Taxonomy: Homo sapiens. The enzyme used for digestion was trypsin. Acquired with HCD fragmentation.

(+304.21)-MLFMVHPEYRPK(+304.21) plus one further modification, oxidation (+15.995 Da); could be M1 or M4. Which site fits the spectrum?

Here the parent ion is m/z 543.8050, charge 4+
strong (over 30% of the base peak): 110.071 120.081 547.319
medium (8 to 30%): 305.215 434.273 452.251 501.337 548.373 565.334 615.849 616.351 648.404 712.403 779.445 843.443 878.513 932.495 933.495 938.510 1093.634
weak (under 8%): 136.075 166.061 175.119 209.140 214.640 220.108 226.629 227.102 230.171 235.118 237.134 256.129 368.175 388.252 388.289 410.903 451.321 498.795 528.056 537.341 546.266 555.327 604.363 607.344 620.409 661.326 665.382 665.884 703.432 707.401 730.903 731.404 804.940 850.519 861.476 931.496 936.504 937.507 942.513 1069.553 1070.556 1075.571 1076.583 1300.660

The signal assigned to b1 at 452.251, b2 at 565.334 and b3 at 712.403 is compatible with M1 and not with M4. The modification is assigned to M1: (+304.21)-M(+15.99)LFMVHPEYRPK(+304.21).

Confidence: firm
Identified fragments:
ion	m/z
imm(H)	110.071
imm(F)	120.081
imm(Y)	136.075
int VH-CO	209.140
int PE	227.102
int HP	235.118
int VH	237.134
whole tag	305.215
int MVH	368.175
y7 3+	410.903
y4 2+	434.273
y1	451.321
b1	452.251
y5 2+	498.795
b2-CH4SO	501.337
a2	537.341
int PEYR	546.266
y6 2+	547.319
y2	548.373
b2	565.334
y7 2+	615.849
y7 2+ iso1	616.351
b3-CH4SO	648.404
y8 2+	665.382
y8 2+ iso1	665.884
b3	712.403
y9 2+	730.903
y9 2+ iso1	731.404
b4-CH4SO	779.445
b4	843.443
y4-NH3	850.519
b5-CH4SO	878.513
b5	942.513
y6	1093.634